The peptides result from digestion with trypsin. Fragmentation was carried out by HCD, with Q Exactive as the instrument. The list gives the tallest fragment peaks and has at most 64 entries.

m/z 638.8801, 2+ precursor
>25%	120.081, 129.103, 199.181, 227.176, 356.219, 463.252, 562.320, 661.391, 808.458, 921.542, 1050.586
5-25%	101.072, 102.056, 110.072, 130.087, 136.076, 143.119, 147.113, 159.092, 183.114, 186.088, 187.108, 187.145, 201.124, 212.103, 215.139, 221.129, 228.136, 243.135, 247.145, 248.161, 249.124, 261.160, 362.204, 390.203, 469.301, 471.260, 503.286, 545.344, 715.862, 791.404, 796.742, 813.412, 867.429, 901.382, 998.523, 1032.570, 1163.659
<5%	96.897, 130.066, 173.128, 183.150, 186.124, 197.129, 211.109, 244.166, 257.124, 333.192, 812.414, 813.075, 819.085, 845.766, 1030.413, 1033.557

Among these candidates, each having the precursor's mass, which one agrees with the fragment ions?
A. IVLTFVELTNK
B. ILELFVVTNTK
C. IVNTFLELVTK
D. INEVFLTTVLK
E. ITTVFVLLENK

B, which is ILELFVVTNTK. Matched fragment ions of the b and y series: 4 for A, 12 for B, 3 for C, 3 for D and 8 for E.

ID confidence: high, 99%
Peaks accounted for: 102.056 E immonium | 120.081 F immonium | 129.103 y1-H2O | 130.087 y1-NH3 | 147.113 y1 | 173.128 internal-VT-CO | 183.114 internal-VT-H2O | 199.181 a2 | 201.124 internal-VT | 215.139 internal-LE-CO | 227.176 b2 | 243.135 internal-LE | 247.145 internal-FV | 248.161 y2 | 261.160 internal-LF | 356.219 b3 | 362.204 y3 | 390.203 internal-ELF | 463.252 y4 | 469.301 b4 | 503.286 internal-LELF | 562.320 y5 | 661.391 y6 | 808.458 y7 | 921.542 y8 | 1032.570 y9-H2O | 1033.557 y9-NH3 | 1050.586 y9